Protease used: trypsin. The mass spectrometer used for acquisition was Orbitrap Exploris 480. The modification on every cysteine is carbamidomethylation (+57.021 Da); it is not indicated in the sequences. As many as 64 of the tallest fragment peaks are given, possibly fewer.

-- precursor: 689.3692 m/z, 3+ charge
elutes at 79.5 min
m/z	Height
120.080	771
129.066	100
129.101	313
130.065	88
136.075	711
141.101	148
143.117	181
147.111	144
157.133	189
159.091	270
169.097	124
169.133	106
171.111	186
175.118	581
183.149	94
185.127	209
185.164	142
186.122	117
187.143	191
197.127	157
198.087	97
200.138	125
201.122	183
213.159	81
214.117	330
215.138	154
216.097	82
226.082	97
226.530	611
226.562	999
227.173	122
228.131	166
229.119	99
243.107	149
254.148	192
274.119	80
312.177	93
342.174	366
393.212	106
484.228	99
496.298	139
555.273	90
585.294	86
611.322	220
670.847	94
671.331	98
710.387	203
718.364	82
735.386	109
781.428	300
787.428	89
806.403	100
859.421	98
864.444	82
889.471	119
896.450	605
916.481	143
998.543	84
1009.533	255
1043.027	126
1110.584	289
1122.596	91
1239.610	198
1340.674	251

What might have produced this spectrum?
VNQIGTLTETLDAVN[Deamidated]LAHR 99%

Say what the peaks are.
  175.118 y1
  312.177 y2
  496.298 y4
  611.322 y5
  710.387 y6
  781.428 y7
  896.450 y8
  1009.533 y9
  1110.584 y10
  1239.610 y11
  1340.674 y12
  670.847 y12++
  806.403 y15++
  214.117 b2
  342.174 b3
  718.364 y13-H2O++
  186.122 a2